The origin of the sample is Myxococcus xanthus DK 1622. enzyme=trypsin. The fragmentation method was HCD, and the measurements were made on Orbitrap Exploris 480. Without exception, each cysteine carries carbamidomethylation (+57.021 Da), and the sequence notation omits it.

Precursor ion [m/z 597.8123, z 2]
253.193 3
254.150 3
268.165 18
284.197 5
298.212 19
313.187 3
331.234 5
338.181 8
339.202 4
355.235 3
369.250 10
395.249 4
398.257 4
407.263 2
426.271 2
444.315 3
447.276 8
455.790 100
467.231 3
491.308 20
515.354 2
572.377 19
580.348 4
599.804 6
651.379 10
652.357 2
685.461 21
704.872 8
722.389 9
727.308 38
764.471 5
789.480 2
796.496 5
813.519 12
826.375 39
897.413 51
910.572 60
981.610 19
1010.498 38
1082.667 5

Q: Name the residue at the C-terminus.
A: It is arginine (R).

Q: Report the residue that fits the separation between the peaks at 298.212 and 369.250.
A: Delta = 71.038; match: alanine (A) (residue mass 71.037).

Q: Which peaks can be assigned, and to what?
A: y2 +YR 338.18 | y5 +MEE 727.31 | y6 +V 826.38 | y7 +A 897.41 | y8 +L 1010.50 | b3 +AIL 298.21 | b4 +A 369.25 | LAV internal 284.20

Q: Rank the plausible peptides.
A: AILAVMEEYR - 99%
Probably mixed in: LTAPQLGAIAIK (2+), giving y3 331.23 | y4 444.32 | y5 515.35 | y6 572.38 | y7 685.46 | y8 813.52 | y9 910.57 | y10 981.61